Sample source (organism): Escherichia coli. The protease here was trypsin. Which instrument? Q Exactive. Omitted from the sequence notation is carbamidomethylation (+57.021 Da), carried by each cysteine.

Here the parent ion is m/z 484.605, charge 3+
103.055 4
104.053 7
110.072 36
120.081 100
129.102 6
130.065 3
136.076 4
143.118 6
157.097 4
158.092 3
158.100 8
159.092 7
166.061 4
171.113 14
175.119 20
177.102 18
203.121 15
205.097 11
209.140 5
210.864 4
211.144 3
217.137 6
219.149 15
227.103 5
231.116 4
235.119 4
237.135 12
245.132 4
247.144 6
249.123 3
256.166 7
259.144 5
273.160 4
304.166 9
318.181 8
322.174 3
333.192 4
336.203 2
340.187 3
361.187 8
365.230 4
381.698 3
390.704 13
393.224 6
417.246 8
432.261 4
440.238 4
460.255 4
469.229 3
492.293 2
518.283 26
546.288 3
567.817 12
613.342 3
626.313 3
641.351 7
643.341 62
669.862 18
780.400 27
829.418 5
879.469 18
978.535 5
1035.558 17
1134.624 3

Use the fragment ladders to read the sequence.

The precursor ion at m/z 484.605 carries charge 3+, so its neutral mass is 1450.793 Da.

y ions, from the C-terminus, starting at water plus a proton (19.018):
y1 175.119: +156.101 = R
y 546.288: +371.169 = a gap (residues unknown)
y 643.341: +97.053 = P
y 780.400: +137.059 = H
y 879.469: +99.069 = V
y 978.535: +99.066 = V
y 1134.624: +156.089 = a gap, perhaps R, or G + V
How far from the last y ion to MH+? 317.18 = a gap (residues unknown)

Starting from a proton (1.007), the b series reads from the N-terminus:
b2 171.113: +170.106 = a gap, perhaps A + V, or G + L/I
b3 318.181: +147.068 = F
b4 417.246: +99.065 = V
b 1035.558: +618.312 = a gap (residues unknown)
Delta (MH+ - H2O - last b): 398.23 = a gap (residues unknown)

From b 417.246, y 978.535 and the neutral mass: 57.03 = G
From b 1035.558, y 546.288 and the neutral mass: 129.04 = E
From b 1035.558, y 175.119 and the neutral mass: 242.13 = a gap, perhaps E + L/I, or K + N

So far the sequence reads <170.106>FVGVVHPE<242.13>R, with masses in place of the unread parts.

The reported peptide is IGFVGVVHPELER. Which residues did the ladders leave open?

170.106: IG, 170.106 by calculation
242.13: LE, 242.127 by calculation
Peptide mass: 1450.793 Da (calculated).

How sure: 0.99
Identified fragments:
- immonium F, 120.081
- y5, 643.341
- immonium H, 110.072
- y6, 780.400
- b10^2, 518.283
- y1, 175.119
- y7, 879.469
- y12^2, 669.862
- GF-28 internal, 177.102
- b10, 1035.558
- FV-28 internal, 219.149
- b2, 171.113
- y6^2, 390.704
- VH internal, 237.135
- y10^2, 567.817
- GF internal, 205.097
- GFV internal, 304.166
- b4, 417.246
- b3, 318.181
- GFVG internal, 361.187
- VGV internal, 256.166
- y11^2, 641.351
- a2, 143.118
- VG-28 internal, 129.102
- FV internal, 247.144
- GVVH internal, 393.224
- VH-28 internal, 209.140
- PE internal, 227.103
- y8, 978.535
- VG internal, 157.097
- HP internal, 235.119
- y7^2, 440.238
- y5-17, 626.313
- y6-18^2, 381.698
- y10, 1134.624
- y5^2, 322.174
- y1-17, 158.092
- y4, 546.288
- PEL internal, 340.187
- PELE internal, 469.229
- VVH internal, 336.203